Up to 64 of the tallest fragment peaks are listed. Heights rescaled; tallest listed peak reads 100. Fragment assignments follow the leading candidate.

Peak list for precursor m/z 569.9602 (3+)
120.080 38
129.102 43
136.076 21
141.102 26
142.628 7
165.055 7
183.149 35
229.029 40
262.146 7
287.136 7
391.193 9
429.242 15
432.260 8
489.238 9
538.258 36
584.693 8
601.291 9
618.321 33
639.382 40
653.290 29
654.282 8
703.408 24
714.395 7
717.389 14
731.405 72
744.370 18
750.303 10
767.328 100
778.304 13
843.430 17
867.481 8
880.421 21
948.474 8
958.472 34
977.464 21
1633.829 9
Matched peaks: 391.19: y3, 538.26: y4, 653.29: y5, 767.33: y6, 880.42: y7, 977.46: y8, 489.24: y8(2+), 432.26: b3, 618.32: b5, 731.41: b6, 287.14: y2-NH3, 750.30: y6-NH3, 601.29: b5-NH3, 703.41: a6, 120.08: Imm-F
Call: [+57.0215]-KFVEGLPINDFSRE, doubtful; else KFVE[+57.0215]GLPINDFSRE, doubtful
Localization is not certain.

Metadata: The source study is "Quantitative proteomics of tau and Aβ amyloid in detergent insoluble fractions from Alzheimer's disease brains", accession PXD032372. Sampled organism(s): Homo sapiens. The peptides come from proteins digested with Lys-N. Fragmentation was carried out by HCD, with Orbitrap Eclipse as the instrument.